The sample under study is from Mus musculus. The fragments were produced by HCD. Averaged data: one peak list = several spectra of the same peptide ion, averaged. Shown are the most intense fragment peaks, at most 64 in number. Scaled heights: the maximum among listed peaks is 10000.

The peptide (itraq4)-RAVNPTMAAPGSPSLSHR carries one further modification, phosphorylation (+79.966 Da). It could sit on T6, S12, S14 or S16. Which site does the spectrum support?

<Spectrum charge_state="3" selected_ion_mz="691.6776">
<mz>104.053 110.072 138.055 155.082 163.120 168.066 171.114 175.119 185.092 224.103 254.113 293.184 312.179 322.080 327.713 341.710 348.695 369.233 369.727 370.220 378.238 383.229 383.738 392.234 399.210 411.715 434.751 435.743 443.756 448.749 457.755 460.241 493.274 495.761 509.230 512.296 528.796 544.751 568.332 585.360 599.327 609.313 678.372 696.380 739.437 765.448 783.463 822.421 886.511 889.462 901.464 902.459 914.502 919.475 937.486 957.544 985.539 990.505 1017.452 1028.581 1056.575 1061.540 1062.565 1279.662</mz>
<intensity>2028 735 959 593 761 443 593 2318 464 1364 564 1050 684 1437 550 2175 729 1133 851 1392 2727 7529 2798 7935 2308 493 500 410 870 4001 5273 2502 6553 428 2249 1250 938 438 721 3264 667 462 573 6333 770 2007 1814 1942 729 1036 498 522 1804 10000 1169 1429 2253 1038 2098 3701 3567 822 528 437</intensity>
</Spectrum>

Result: site S12, (itraq4)-RAVNPTMAAPGS(ph)PSLSHR. The ion evidence from y6++ at 348.695, y5 at 599.327 and y6 at 696.380 matches a modified S12 and not a modification on S14. Looking at y3 at 399.210, y4 at 512.296 and y6 at 696.380, the match is with S12, not with S16. Modification at S12 explains b6++ at 392.234, b7++ at 457.755 and b8++ at 493.274; modification at T6 does not.

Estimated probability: 99%
Peak identities:
104.053,Imm-M
110.072,Imm-H
155.082,internal PG
171.114,internal AV
175.119,y1
185.092,internal PS
293.184,b4++
312.179,y2
322.080,internal PGS(ph)
341.710,b5++
348.695,y6++
383.229,b6-H2O++
392.234,b6++
399.210,y3
411.715,y8-H3PO4++
448.749,b7-H2O++
457.755,b7++
460.241,y9-H3PO4++
493.274,b8++
495.761,y10-H3PO4++
509.230,y9++
512.296,y4
528.796,b9++
544.751,y10++
568.332,b4-NH3
585.360,b4
599.327,y5
678.372,y6-H2O
696.380,y6
765.448,b6-H2O
783.463,b6
822.421,y8-H3PO4
886.511,a7
914.502,b7
919.475,y9-H3PO4
957.544,a8
985.539,b8
990.505,y10-H3PO4
1017.452,y9
1028.581,a9
1056.575,b9
1279.662,b12-H3PO4